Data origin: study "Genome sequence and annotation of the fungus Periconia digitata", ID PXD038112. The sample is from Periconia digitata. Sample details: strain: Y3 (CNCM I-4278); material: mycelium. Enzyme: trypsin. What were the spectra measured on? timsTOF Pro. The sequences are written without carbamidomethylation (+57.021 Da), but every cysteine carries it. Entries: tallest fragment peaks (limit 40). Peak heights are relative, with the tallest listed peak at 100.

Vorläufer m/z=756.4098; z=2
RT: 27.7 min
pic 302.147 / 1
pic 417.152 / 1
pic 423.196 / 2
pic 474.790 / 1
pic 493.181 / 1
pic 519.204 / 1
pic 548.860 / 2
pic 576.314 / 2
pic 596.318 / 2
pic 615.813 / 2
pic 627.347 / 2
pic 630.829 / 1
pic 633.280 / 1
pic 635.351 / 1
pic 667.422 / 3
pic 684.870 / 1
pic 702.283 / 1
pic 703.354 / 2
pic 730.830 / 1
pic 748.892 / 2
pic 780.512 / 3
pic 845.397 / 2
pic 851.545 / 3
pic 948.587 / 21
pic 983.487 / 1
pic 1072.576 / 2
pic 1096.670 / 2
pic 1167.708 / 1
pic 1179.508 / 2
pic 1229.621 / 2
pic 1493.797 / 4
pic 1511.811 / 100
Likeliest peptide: SEEAFPALGPIKPR (likely)
Fragment annotation:
667.422	y6
780.512	y7
851.545	y8
948.587	y9
845.397	b8
1511.811	precursor